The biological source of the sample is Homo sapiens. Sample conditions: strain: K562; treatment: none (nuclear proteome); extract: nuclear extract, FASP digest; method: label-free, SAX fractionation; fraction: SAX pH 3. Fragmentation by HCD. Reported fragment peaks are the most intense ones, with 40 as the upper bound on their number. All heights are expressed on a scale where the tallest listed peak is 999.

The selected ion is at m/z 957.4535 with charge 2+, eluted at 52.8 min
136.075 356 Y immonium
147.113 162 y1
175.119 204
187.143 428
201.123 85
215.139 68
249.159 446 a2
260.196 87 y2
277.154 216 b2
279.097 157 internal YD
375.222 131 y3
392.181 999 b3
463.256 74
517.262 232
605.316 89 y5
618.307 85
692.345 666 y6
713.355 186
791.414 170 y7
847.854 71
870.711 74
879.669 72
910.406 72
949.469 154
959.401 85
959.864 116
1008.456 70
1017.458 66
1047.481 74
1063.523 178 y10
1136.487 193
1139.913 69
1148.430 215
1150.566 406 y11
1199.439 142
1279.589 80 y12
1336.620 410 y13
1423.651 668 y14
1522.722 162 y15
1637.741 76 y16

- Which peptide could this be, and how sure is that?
  IYDVSGESNSAVSTEDLK (secure)

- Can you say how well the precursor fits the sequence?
  Theoretical m/z 957.4524; mass error +1.2 ppm.

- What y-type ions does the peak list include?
  y1, y2, y3, y5, y6, y7, y10, y11, y12, y13, y14, y15 and y16.

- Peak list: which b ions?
  b2 and b3.